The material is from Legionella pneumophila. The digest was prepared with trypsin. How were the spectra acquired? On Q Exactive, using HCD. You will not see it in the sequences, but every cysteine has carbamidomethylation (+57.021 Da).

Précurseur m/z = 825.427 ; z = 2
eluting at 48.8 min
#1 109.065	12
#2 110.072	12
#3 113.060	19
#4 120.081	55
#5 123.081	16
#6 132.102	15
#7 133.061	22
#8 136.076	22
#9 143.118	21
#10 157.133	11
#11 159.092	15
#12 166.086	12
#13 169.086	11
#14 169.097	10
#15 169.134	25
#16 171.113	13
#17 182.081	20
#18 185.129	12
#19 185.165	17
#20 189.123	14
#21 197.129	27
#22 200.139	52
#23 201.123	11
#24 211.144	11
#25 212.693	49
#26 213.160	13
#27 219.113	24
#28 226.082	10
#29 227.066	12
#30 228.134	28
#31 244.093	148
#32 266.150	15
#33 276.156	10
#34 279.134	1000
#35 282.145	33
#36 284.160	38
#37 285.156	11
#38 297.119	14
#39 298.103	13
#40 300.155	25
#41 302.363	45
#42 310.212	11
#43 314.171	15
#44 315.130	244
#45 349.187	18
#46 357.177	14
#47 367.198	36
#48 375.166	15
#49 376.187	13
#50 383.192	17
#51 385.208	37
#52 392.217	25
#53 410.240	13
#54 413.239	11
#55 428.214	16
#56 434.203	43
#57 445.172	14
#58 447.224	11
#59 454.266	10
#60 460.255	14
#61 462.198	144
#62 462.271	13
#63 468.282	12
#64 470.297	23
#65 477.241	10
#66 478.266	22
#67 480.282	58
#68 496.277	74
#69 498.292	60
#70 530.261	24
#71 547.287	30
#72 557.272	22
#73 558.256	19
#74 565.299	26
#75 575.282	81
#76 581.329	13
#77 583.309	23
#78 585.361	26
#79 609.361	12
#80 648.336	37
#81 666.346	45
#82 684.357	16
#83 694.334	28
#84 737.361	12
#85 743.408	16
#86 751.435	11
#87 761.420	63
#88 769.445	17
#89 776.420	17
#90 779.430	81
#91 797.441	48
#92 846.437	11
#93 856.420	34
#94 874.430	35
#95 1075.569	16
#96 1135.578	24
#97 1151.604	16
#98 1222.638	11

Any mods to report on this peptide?
Nope.

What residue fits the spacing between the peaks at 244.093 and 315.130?
Taking the difference yields 71.037, in agreement with alanine (A), residue mass 71.037.

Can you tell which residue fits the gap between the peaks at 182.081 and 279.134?
Gap of 97.053 observed, consistent with residue mass 97.053 for proline (P).

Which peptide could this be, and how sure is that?
DQAFLPTTPVSTLPY 99%

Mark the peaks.
279.134 → y2
315.130 → b3
244.093 → b2
462.198 → b4
575.282 → b5
496.277 → internal PTTPV
498.292 → internal PVSTL
120.081 → immonium F
434.203 → a4
284.160 → internal PVS
385.208 → internal TPVS
874.430 → b8
856.420 → b8-H2O
282.145 → internal PTT-H2O
547.287 → a5
197.129 → internal PV
300.155 → internal PTT
392.217 → y3
169.134 → internal PV-CO
219.113 → internal AF
583.309 → internal PTTPVS
557.272 → b5-H2O
136.076 → immonium Y
182.081 → y1
558.256 → b5-NH3
776.420 → y7
1075.569 → y10
266.150 → internal PVS-H2O
445.172 → b4-NH3
460.255 → internal QAFL
297.119 → b3-H2O
298.103 → b3-NH3
227.066 → b2-NH3
846.437 → a8
413.239 → internal LPTT
211.144 → internal LP
226.082 → b2-H2O

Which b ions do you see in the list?
b2, b3, b4, b5 and b8.

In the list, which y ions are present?
y1, y2, y3, y7 and y10.

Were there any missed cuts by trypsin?
It has none.